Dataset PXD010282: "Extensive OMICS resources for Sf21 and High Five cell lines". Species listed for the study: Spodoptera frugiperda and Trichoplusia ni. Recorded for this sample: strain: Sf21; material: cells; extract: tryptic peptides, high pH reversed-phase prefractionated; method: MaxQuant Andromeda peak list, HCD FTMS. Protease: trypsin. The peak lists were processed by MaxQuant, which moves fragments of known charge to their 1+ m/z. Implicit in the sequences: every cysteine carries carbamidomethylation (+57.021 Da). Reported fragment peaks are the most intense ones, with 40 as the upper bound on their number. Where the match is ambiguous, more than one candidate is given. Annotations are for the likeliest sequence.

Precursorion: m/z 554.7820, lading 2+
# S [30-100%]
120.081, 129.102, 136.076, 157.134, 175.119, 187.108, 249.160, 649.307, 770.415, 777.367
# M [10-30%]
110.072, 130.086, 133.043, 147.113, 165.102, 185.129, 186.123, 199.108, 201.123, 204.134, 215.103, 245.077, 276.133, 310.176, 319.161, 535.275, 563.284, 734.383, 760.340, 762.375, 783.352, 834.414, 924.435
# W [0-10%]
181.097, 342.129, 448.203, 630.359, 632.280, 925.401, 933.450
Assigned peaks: 120.081 [immonium F], 157.134 [a2], 649.307 [y5], 175.119 [y1], 777.367 [y6], 924.435 [y7], 185.129 [b2], 760.340 [y6-NH3], 632.280 [y5-NH3]
Putative peptide: ALFQNTQMR (prob. 0.99)
Calculated mass: 1107.5495 Da
Error: -0.1 ppm
Matched intensity: 35%
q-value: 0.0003
Stretches of unproven order: A1-L2, N5-M8